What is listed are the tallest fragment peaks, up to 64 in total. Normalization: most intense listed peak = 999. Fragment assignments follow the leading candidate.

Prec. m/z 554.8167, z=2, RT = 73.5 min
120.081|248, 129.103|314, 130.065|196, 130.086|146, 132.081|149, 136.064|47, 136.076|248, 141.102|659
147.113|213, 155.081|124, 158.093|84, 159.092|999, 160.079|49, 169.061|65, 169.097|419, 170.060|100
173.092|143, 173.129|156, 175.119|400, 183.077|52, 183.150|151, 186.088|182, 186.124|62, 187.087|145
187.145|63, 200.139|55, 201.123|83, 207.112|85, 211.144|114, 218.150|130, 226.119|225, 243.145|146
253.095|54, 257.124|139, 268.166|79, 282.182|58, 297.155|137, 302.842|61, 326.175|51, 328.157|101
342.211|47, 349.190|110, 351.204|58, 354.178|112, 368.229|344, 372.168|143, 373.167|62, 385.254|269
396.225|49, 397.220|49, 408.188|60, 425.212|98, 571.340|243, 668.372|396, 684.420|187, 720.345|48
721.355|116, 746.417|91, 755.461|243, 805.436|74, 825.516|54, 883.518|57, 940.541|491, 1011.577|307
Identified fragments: a2 (141.102), y1-NH3 (158.093), W immonium (159.092), b2 (169.097), y1 (175.119), internal PI-CO (183.150), internal GQ (186.088), internal PI (211.144), b3 (226.119), internal AGQ (257.124), b4 (354.178), y3-NH3 (368.229), y3 (385.254), a5 (397.220), b5-NH3 (408.188), b5 (425.212), y4 (571.340), y5 (684.420), y6 (755.461), y7 (883.518), y8 (940.541), y9 (1011.577)
Proposed peptides: {"PAGQAIWPIR": "firm"}
Mods: none
Calculated mass: 1107.6189 Da
Error: -0.1 ppm
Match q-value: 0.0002
Species: Proteus mirabilis
Observed mass: 1107.619 Da
Order not shown by the fragments: P8-I9

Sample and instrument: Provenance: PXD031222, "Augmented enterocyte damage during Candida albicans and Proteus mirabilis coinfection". The study's record names Candida albicans and Proteus mirabilis HI4320. Sample details: strain: HI4320; medium: KBM cell culture medium; treatment: none (unconditioned medium); time: 5 h. The enzyme used for digestion was trypsin. Acquired on Q Exactive HF.